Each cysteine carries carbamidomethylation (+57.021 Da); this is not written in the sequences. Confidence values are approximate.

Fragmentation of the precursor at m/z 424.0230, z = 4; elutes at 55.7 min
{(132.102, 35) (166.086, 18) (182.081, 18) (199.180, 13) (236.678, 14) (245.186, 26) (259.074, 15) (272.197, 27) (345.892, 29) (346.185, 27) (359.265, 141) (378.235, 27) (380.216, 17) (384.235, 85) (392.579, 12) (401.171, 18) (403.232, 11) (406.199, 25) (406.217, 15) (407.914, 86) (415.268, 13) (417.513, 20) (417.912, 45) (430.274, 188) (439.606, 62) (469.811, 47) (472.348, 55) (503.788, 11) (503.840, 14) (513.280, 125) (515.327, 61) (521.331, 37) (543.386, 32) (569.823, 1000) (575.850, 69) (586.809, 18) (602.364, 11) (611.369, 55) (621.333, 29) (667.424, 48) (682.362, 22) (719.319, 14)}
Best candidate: DKVKRLVVPDALKVL (90%)
Mods: none; Chemical formula: C78H141N21O20; Calculated mass: 1692.0662 Da; Explained intensity: 28%; Bonds covered: 6 of 14; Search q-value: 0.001; Protein: 60S ribosomal protein L13a (CHLRE_12g532550v5, A0A2K3D4X3); Organism: Chlamydomonas reinhardtii; Neutral mass: 1692.063 Da; Order not shown by the fragments: D1-V8, K13-V14
Assigned peaks:
  132.102 y1
  236.678 y4++
  272.197 y5++
  345.892 b9+++
  359.265 y3
  378.235 y7++
  384.235 b10+++
  407.914 b11+++
  469.811 b8++
  472.348 y4
  521.331 b14+++
  543.386 y5
  575.850 b10++
  602.364 b11-H2O++
  611.369 b11++

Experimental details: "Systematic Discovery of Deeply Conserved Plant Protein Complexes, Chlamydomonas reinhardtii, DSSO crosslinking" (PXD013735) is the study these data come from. The sample under study is from Chlamydomonas reinhardtii. Experimental condition: run type: fraction series; strain: UTEX 90; material: whole-cell native extract; treatment: DSSO crosslinking (0.5 mM, 1 hour); extract: size exclusion chromatography fraction of native extract; fraction: SEC fraction 6. Enzyme: chymotrypsin. Spectra from Orbitrap Fusion Lumos, fragmentation method CID.